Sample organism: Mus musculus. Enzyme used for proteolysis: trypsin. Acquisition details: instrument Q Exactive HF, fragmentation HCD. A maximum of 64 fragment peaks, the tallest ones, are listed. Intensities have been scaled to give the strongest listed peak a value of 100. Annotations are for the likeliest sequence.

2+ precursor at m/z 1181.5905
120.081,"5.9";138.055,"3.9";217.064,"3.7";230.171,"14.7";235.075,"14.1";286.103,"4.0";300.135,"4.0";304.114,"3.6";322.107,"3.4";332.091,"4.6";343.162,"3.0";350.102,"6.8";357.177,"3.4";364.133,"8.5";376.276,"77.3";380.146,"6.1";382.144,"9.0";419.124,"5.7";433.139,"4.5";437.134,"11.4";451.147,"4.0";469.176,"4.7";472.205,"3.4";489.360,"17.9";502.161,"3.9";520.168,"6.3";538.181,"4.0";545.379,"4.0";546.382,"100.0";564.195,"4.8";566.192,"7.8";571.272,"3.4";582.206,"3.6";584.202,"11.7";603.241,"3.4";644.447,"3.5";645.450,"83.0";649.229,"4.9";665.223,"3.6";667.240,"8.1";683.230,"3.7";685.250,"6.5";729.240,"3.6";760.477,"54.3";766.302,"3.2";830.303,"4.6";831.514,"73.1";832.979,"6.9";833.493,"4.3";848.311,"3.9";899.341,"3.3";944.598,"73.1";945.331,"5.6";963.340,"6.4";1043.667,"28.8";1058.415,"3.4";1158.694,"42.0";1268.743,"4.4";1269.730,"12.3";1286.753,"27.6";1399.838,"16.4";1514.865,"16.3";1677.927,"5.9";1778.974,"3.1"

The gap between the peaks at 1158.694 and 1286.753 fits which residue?
For a gap of 128.059, the match is glutamine (Q), with residue mass 128.059.

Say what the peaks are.
376.276 y1 +K(+229.16), 489.360 y2 +I, 546.382 y3 +G, 645.450 y4 +V, 760.477 y5 +D, 831.514 y6 +A, 944.598 y7 +L, 1043.667 y8 +V, 1158.694 y9 +D, 1286.753 y10 +Q, 1399.838 y11 +L, 1514.865 y12 +D, 1677.927 y13 +Y, 1778.974 y14 +T, 382.144 b3 +FSM(+15.99), 469.176 b4 +S, 584.202 b5 +D, 685.250 b6 +T, 848.311 b7 +Y, 963.340 b8 +D, 1268.743 y10-H2O, 1269.730 y10-NH3, 364.133 b3-H2O, 566.192 b5-H2O, 667.240 b6-H2O, 830.303 b7-H2O, 899.341 b8-CH4SO, 945.331 b8-H2O, 1058.415 b9-H2O, 217.064 SM(+15.99)-H2O internal, 235.075 SM(+15.99) internal, 286.103 SDT-H2O internal, 304.114 SDT internal, 322.107 SM(+15.99)S internal, 332.091 M(+15.99)SD-H2O internal, 343.162 QDV internal, 350.102 M(+15.99)SD internal, 357.177 DLQ internal, 380.146 DTY internal, 437.134 SM(+15.99)SD internal, 451.147 M(+15.99)SDT internal, 472.205 DLQD internal, 120.081 F immonium, 230.171 whole tag

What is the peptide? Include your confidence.
FSM(+15.99)SDTYDLQDVLADVGIK(+229.16)
Confidence in the match: 0.99
Other contenders: none

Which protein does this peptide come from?
Corticosteroid-binding globulin (Serpina6, Q06770), residues 297 to 315; number of other genes with the same peptide: 1.